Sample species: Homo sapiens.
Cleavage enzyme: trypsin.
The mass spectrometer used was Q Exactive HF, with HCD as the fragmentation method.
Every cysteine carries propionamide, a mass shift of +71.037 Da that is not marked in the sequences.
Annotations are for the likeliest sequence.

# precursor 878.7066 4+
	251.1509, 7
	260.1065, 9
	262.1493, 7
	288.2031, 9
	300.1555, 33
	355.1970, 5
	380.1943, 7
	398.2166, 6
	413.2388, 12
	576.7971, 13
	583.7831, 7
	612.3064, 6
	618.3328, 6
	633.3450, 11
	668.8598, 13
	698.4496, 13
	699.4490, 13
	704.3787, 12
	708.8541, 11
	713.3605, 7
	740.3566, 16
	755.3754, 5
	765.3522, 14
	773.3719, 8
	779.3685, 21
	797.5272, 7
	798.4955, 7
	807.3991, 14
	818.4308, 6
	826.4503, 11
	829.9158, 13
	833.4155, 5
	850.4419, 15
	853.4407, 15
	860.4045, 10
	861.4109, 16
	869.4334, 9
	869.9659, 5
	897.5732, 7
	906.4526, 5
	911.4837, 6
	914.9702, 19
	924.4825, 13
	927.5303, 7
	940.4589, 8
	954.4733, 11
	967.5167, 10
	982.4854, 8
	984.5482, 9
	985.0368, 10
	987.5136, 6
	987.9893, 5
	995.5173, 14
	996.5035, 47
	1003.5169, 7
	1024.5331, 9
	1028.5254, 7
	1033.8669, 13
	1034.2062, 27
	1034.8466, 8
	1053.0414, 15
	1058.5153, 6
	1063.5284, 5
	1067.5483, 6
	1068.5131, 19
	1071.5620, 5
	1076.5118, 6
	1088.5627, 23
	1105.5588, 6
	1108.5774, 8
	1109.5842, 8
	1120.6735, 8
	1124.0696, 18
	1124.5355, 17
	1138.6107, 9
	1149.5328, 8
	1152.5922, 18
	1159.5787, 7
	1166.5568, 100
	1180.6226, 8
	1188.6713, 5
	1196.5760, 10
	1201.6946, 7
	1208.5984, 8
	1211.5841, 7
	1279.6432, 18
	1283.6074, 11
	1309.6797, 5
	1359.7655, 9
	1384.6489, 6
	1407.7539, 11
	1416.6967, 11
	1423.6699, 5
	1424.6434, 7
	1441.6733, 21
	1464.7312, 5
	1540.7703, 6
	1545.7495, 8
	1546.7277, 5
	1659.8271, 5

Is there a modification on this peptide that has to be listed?
None to report.

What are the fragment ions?
755.3754 y6, 869.4334 y7, 940.4589 y8, 1166.5568 y10, 583.7831 y10(2+), 1279.6432 y11, 1416.6967 y12, 708.8541 y12(2+), 1545.7495 y13, 773.3719 y13(2+), 829.9158 y14(2+), 914.9702 y16(2+), 996.5035 y17(2+), 1053.0414 y18(2+), 1088.5627 y19(2+), 1124.0696 y20(2+), 1180.6226 y21(2+), 1033.8669 y27(3+), 1071.5620 y28(3+), 300.1555 b3, 413.2388 b4, 1024.5331 b9, 1152.5922 b10, 576.7971 b10(2+), 633.3450 b11(2+), 668.8598 b12(2+), 1407.7539 b13, 704.3787 b13(2+), 1003.5169 b27(3+), 1149.5328 y10-NH3, 906.4526 y16-NH3(2+), 987.9893 y17-NH3(2+), 1108.5774 b20-NH3(2+), 251.1509 int. HL, 355.1970 int. PEK, 380.1943 int. LEH, 740.3566 int. PEKQEQ, 1034.2062 y27(3+) M+1

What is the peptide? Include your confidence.
- AVELPEKQEQLAAIYAVLEHLPEANHNSLER, probability 0.99

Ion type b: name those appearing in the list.
b3, b4, b9, b10, b11, b12, b13 and b27.